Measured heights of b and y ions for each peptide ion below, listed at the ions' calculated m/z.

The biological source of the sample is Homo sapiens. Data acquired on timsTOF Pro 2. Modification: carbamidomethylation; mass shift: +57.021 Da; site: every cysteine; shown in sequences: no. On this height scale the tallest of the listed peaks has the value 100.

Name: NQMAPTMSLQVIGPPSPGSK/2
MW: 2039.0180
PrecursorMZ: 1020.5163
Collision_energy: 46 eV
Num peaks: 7
445.186 100 b4
726.378 80 y8
839.462 44 y9
861.359 6 b8
1066.589 63 y11
1102.502 47 b10
1595.846 59 y16

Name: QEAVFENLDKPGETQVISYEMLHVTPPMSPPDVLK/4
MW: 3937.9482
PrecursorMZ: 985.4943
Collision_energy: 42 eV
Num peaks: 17
258.108 55 b2
540.792 80 y10(2+)
575.282 47 b5
587.791 89 b10(2+)
591.315 68 y11(2+)
709.379 53 y13(2+)
779.873 74 b14(2+)
818.368 36 b7
977.494 40 y17(2+)
983.523 68 y9
1021.010 65 y18(2+)
1077.552 76 y19(2+)
1080.576 53 y10
1139.547 100 b20(2+)
1181.623 41 y11
1383.198 96 y25(2+)
1457.691 46 b13

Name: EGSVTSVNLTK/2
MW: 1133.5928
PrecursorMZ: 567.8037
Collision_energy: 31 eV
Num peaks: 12
274.103 74 b3
361.245 51 y3
373.172 40 b4
474.219 65 b5
475.287 52 y4
574.356 28 y5
661.388 46 y6
762.436 100 y7
861.504 38 y8
948.536 28 y9
988.495 35 b10
1005.557 32 y10

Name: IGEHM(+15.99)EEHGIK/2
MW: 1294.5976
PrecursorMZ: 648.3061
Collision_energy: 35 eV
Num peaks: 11
317.218 67 y3
437.214 55 b4
454.277 53 y4
584.250 58 b5
712.362 22 y6
842.335 28 b7
859.398 17 y7
979.394 29 b8
996.457 50 y8
1036.415 100 b9
1149.499 52 b10

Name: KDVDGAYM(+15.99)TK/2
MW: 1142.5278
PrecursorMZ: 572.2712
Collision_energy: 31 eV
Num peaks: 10
395.196 49 y3
458.225 100 b4
586.283 21 b6
629.296 45 y5
686.318 41 y6
749.346 59 b7
801.345 56 y7
900.413 55 y8
997.430 39 b9
1015.440 23 y9

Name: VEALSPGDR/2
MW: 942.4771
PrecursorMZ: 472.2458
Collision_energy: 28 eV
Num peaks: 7
229.118 29 b2
300.155 15 b3
444.220 36 y4
531.252 26 y5
644.336 63 y6
715.373 100 y7
844.416 34 y8

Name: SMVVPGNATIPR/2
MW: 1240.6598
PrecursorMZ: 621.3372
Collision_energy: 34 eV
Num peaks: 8
219.080 100 b2
272.172 34 y2
318.148 48 b3
417.217 41 b4
557.341 42 y5
825.458 100 y8
857.419 22 b9
924.526 44 y9

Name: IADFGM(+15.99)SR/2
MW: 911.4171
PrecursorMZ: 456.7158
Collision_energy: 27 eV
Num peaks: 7
300.155 73 b3
409.186 27 y3
466.208 60 y4
504.245 49 b5
613.276 27 y5
728.303 53 y6
799.340 100 y7

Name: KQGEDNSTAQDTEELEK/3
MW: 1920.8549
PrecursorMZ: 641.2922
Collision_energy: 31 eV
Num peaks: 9
647.325 51 y5
672.295 100 b6
748.372 69 y6
759.327 86 b7
860.374 89 b8
863.399 60 y7
931.412 22 b9
991.458 45 y8
1062.495 59 y9

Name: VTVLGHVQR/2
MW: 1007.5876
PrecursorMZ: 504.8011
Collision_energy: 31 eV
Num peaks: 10
300.192 33 b3
303.178 28 y2
402.246 49 y3
413.276 33 b4
539.305 28 y4
596.326 100 y5
607.356 37 b6
709.410 82 y6
808.479 36 y7
909.526 53 y8

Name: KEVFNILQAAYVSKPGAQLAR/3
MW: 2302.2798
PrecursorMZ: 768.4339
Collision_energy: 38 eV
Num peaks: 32
258.145 41 b2
356.709 44 y7(2+)
357.213 21 b3
504.282 54 b4
522.298 46 b9(2+)
557.816 54 b10(2+)
595.338 80 y11(2+)
615.357 31 y6
639.348 90 b11(2+)
666.375 53 y13(2+)
712.410 46 y7
730.404 65 y14(2+)
731.409 15 b6
732.398 60 b13(2+)
786.946 100 y15(2+)
840.505 38 y8
843.489 78 y16(2+)
844.493 51 b7
900.510 56 y17(2+)
927.537 25 y9
972.551 45 b8
974.044 33 y18(2+)
1023.578 34 y19(2+)
1026.605 13 y10
1043.588 44 b9
1088.100 56 y20(2+)
1114.625 47 b10
1189.669 58 y11
1277.689 31 b11
1376.757 33 b12
1463.789 15 b13
1572.886 18 y15

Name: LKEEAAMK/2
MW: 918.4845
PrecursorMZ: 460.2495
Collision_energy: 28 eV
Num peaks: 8
349.190 71 y3
420.228 54 y4
549.270 48 y5
571.309 50 b5
642.346 46 b6
678.313 100 y6
773.386 47 b7
806.408 51 y7